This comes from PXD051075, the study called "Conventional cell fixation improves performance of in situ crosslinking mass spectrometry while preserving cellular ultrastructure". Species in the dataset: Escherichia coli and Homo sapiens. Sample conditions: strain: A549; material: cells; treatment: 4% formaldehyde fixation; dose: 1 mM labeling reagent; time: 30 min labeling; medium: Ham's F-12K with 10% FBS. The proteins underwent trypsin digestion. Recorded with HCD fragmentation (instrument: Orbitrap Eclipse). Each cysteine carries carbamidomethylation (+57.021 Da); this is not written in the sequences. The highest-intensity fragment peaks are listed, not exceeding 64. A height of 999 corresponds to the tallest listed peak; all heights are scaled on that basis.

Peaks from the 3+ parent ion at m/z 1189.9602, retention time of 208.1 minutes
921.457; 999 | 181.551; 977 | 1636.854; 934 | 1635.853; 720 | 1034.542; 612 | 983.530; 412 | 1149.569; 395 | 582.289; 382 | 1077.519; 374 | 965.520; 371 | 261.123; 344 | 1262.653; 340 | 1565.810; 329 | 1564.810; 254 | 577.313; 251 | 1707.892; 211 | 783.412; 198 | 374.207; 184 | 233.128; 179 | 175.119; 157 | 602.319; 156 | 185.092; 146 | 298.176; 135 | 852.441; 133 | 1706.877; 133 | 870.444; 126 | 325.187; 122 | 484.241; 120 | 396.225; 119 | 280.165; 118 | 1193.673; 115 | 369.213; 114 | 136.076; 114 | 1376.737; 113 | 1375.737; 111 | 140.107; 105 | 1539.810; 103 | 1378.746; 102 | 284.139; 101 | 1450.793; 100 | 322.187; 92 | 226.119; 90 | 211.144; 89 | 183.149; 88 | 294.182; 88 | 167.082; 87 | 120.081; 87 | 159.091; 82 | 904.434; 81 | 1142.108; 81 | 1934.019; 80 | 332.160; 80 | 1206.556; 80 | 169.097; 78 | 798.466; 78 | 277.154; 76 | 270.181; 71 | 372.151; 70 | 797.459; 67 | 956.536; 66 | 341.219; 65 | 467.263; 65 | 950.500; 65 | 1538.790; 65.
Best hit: FGLGSLAHSIPLGQADPSLAPYIIDLPSWTQFR - almost certain
PTMs: none
Molecular formula: C167H251N41O46
Error: +0.7 ppm
Matched intensity: 76%
Cleavages seen: 16 of 32
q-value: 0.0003
From protein: Probable E3 ubiquitin-protein ligase DTX2 (DTX2, Q86UW9)
Location: 54-86
Neutral mass: 3566.859 Da
Peaks accounted for: 120.081: imm F, 136.076: imm Y, 159.091: imm W, 167.082: internal PS-H2O, 169.097: internal AP, 175.119: y1, 183.149: internal IP-CO, 185.092: internal PS, 211.144: internal IP, 233.128: internal PY-CO, 261.123: internal PY, 277.154: internal YI, 280.165: internal SIP-H2O, 298.176: internal SIP, 322.187: y2, 332.160: internal APY, 369.213: internal PSLA, 372.151: internal GQAD, 374.207: internal PYI, 396.225: internal PLGQ, 467.263: internal PLGQA, 582.289: internal PLGQAD, 602.319: internal PYIID, 783.412: b8, 852.441: b9-H2O, 870.444: b9, 904.434: y7-NH3, 921.457: y7, 965.520: b10-H2O, 983.530: b10, 1034.542: y8, 1149.569: y9, 1193.673: b12, 1262.653: y10, 1375.737: y11, 1376.737: y11 iso1, 1378.746: b14, 1538.790: y12, 1564.810: b16, 1565.810: b16 iso1, 1635.853: y13, 1636.854: y13 iso1, 1706.877: y14, 1707.892: y14 iso1